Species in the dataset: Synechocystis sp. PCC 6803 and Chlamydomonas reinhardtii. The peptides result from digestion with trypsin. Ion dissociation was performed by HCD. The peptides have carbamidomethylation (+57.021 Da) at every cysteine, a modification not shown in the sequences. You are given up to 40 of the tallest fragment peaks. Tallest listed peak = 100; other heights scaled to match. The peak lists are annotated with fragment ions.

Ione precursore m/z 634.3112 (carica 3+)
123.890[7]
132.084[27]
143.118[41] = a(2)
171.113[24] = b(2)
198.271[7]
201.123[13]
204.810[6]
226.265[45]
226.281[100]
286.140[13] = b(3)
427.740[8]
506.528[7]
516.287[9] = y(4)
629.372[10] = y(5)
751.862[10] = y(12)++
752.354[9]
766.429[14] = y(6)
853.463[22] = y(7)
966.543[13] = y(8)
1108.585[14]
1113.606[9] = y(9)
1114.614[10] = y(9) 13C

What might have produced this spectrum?
GLDIDNCFISHIQVNR
Confidence in the match: 90%
Alternative assignments: -

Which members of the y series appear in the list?
y4, y5, y6, y7, y8, y9 and y12.

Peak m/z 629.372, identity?
What appears at m/z 629.372 is y(5), namely the last 5 residues (IQVNR), charge 1+.

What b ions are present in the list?
b2 and b3.

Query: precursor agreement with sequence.
Compared with the calculated m/z (634.3160), the error amounts to -7.5 ppm.